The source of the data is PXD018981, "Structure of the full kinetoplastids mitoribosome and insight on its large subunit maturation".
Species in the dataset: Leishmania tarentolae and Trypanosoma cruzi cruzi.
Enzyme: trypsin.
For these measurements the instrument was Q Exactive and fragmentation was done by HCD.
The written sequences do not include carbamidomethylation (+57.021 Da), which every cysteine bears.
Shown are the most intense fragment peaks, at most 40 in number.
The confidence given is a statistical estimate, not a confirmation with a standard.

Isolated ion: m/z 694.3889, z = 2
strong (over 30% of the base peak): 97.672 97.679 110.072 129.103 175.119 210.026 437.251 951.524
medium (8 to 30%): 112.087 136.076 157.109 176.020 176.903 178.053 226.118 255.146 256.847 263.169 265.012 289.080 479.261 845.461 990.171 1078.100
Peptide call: RVTSVPPVDVYR (prob. 0.90)
Formula: C62H102N18O18
Calculated mass: 1386.7619 Da
Error: +0.9 ppm
Intensity explained: 34%
Cleavages seen: 3 of 11
Protein match: Uncharacterized protein (LtaPh_1507700, A0A640KDV4)
Protein's organism: Leishmania tarentolae
Identified fragments: y1+ at 175.119; y3+ at 437.251; b9+ at 951.524; y1-H2O+ at 157.109; y7+ at 845.461; Imm-Y at 136.076; Imm-R-NH3 at 112.087